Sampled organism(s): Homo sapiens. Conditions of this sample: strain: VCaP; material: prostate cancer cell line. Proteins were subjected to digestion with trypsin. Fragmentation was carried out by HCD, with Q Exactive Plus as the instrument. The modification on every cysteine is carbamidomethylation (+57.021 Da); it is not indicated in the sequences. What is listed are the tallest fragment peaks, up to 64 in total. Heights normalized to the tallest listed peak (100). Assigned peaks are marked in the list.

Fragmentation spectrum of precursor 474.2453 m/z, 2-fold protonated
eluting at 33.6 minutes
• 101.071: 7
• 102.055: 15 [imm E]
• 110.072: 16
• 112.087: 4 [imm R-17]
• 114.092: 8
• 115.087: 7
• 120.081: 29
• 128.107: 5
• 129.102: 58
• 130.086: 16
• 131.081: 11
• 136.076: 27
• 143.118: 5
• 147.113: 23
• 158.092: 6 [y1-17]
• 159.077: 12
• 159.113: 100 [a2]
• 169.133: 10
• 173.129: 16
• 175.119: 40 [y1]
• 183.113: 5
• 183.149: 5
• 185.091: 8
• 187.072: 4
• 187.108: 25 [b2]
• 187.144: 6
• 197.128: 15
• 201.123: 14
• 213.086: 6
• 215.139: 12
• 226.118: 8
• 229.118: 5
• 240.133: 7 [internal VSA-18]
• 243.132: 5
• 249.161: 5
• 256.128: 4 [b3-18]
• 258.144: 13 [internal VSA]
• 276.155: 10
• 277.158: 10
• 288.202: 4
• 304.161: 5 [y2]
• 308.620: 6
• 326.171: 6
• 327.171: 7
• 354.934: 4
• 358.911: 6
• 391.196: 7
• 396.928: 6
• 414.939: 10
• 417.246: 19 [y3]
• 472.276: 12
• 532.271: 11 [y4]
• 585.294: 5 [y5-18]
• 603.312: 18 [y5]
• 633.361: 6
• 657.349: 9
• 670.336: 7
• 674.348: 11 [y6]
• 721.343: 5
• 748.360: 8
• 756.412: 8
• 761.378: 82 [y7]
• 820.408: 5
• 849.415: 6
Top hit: SVSAADIER
Confidence: 99%
Mods: none | Elemental formula: C38H66N12O16 | Share of listed intensity explained: 43% | Source protein: Katanin p60 ATPase-containing subunit A1 (KATNA1, O75449) | Measured neutral mass: 946.476 Da | Order not shown by the fragments: S1-V2